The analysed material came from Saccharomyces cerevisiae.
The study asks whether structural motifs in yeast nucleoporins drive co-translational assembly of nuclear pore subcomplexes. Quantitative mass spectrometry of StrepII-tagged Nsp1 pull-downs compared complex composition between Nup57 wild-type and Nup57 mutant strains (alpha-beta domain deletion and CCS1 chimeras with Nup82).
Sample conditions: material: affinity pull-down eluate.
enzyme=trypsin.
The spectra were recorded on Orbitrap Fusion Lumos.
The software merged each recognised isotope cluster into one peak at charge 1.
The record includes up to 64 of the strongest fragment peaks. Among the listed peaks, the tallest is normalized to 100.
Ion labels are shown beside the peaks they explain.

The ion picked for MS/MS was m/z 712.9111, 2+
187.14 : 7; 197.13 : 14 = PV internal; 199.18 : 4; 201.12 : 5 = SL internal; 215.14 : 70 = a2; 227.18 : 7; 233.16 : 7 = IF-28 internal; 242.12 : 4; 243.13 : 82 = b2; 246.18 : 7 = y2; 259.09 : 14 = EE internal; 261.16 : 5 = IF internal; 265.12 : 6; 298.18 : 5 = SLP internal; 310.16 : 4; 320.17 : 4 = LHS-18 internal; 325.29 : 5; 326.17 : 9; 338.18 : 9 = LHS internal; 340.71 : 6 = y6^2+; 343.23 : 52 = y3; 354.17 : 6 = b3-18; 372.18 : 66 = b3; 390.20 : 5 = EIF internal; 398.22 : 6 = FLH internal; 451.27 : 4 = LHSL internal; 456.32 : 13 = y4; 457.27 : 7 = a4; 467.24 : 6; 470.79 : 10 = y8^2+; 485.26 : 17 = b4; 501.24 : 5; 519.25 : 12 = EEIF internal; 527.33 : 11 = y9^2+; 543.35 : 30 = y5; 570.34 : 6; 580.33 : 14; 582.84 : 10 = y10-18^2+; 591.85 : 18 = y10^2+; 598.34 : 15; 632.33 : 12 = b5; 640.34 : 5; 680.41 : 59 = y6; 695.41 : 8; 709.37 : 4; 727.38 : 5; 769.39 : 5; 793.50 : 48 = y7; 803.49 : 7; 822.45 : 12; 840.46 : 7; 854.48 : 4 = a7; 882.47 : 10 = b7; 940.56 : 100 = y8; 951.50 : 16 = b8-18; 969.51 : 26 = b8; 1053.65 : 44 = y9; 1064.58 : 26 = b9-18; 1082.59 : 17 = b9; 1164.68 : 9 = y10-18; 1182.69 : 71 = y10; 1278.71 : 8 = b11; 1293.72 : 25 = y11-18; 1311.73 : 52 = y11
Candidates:
1. IEEIFLHSLPVK [0.99]
Modified residues: none
Monoisotopic mass: 1423.8075 Da
Error: +0.1 ppm
Matched intensity: 88%
Species: Saccharomyces cerevisiae
Measured neutral mass: 1423.808 Da
Peptide ends: one end was not made by the enzyme